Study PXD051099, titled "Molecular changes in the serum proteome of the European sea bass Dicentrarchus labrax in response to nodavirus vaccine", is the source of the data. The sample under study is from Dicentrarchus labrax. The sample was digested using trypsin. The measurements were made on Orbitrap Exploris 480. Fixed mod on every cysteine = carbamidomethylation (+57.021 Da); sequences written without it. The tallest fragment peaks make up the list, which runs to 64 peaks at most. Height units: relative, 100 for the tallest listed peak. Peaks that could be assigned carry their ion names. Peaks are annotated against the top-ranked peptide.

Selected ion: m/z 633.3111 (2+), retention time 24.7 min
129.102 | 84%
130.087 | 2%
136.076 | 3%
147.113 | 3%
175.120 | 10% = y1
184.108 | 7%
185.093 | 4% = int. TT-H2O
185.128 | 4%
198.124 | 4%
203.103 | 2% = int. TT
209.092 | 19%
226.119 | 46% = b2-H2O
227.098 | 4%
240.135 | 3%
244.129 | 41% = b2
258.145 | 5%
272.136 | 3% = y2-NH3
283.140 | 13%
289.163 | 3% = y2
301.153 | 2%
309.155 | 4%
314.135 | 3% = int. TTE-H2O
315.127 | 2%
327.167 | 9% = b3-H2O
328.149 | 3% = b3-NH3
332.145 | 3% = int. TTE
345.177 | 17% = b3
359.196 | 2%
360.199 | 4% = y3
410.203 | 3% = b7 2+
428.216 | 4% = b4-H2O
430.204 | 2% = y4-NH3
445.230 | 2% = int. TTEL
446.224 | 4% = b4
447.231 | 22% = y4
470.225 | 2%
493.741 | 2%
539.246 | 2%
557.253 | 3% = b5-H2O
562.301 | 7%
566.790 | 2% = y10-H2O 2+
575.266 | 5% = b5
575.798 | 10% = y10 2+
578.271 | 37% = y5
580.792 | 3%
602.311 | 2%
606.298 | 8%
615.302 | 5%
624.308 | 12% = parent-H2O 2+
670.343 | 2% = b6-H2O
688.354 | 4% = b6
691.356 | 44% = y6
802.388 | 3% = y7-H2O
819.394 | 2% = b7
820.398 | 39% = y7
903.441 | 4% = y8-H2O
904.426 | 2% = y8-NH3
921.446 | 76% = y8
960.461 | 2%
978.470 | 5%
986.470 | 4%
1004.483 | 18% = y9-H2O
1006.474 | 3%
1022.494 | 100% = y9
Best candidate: DKTTELMSANR, probability 99%
Molecular formula: C50H88N16O20S
Monoisotopic mass: 1264.6082 Da
Mass error: -0.4 ppm
From protein: Antithrombin-III (serpinc1, A0A8P4GC31)
Position in protein: 155-165
Neutral mass: 1264.608 Da
Order not fixed by the main ion series: none